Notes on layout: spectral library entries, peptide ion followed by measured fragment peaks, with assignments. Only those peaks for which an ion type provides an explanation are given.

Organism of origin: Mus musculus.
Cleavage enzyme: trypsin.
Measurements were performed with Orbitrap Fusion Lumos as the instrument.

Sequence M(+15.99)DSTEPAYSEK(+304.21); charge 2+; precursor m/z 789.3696
-----
picco 1127.5857: 57 = y7
picco 998.5442: 1000 = y6
picco 901.4903: 129 = y5
picco 830.4552: 262 = y4
picco 667.3922: 499 = y3
picco 649.3771: 29 = y3-H2O
picco 580.3606: 199 = y2
picco 562.1785: 67 = b5-H2O
picco 451.3184: 270 = y1
picco 451.1482: 43 = b4
picco 433.1378: 140 = b4-H2O
picco 419.1914: 33 = internal PAYS
picco 350.1004: 154 = b3
picco 332.0896: 65 = b3-H2O
picco 305.2132: 60 = cleaved tag
picco 286.1018: 45 = b3-CH4SO
picco 263.0687: 473 = b2
picco 245.0585: 40 = b2-H2O
picco 199.0704: 73 = b2-CH4SO
picco 169.0963: 87 = internal PA
picco 141.1016: 26 = internal PA-CO
-----
Certainty: confident, 99%